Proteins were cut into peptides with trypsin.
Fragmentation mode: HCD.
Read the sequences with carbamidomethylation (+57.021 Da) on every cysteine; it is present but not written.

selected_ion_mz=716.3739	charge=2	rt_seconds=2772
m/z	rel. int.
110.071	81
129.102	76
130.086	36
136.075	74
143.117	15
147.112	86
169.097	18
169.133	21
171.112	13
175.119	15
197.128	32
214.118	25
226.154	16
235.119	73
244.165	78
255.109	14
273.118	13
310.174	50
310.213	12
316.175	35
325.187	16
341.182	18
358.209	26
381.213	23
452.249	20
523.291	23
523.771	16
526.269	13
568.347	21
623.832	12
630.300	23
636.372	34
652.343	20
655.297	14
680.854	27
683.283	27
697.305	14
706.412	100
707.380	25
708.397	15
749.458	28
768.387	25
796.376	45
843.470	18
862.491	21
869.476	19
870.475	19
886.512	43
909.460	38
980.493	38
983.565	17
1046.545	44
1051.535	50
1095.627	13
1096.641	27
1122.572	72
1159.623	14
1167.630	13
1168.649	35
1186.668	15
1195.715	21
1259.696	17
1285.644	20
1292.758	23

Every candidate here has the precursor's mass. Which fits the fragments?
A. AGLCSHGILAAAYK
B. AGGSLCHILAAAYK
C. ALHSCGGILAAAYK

Candidate B. b and y ions matched in the spectrum: 17 for A, 23 for B and 16 for C.

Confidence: 0.99
Peak annotations:
| m/z | ion |
|---|---|
| 147.112 | y1+ |
| 310.174 | y2+ |
| 381.213 | y3+ |
| 452.249 | y4+ |
| 523.291 | y5+ |
| 636.372 | y6+ |
| 749.458 | y7+ |
| 886.512 | y8+ |
| 1046.545 | y9+ |
| 523.771 | y9++ |
| 1159.623 | y10+ |
| 623.832 | y11++ |
| 652.343 | y12++ |
| 680.854 | y13++ |
| 273.118 | b4+ |
| 683.283 | b7+ |
| 796.376 | b8+ |
| 909.460 | b9+ |
| 980.493 | b10+ |
| 1051.535 | b11+ |
| 526.269 | b11++ |
| 1122.572 | b12+ |
| 1285.644 | b13+ |
| 129.102 | y1-H2O+ |
| 130.086 | y1-NH3+ |
| 869.476 | y8-NH3+ |
| 255.109 | b4-H2O+ |
| 655.297 | a7+ |
| 214.118 | int. AAA |
| 110.071 | imm H |
| 136.075 | imm Y |
| 870.475 | y8-NH3+ isotope |